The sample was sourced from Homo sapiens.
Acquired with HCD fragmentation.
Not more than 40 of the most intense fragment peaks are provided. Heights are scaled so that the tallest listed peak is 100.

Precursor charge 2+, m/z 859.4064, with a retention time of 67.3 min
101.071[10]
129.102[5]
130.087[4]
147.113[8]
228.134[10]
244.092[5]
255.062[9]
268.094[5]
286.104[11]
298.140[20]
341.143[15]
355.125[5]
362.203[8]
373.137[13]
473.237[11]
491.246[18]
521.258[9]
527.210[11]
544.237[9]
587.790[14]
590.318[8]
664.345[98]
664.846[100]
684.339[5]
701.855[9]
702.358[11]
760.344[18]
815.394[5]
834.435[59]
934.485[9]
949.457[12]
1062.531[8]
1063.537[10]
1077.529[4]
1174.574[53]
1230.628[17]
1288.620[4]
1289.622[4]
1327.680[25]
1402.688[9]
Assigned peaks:
y1 +K: 147.113
y3 +NT: 362.203
y4 +E: 491.246
y5 +V: 590.318
y7 +PF: 834.435
y8 +D: 949.457
y9 +Q: 1077.529
y10 +P: 1174.574
y10++: 587.790
y11 +N: 1288.620
b5: 544.237
y1-H2O: 129.102
y1-NH3: 130.087
y4-H2O: 473.237
b3-H2O: 298.140
b5-NH3: 527.210
internal PQD: 341.143
internal PQDPFV: 684.339
immonium Q: 101.071
y11 isotope: 1289.622
Proposed peptide: DSLNNPQDPFVENTK
Reliability: 0.99
Not ruled out: none
Modified residues: none; Measured neutral mass: 1716.798 Da; Stretches of unproven order: D1-N4, P9-F10, N13-T14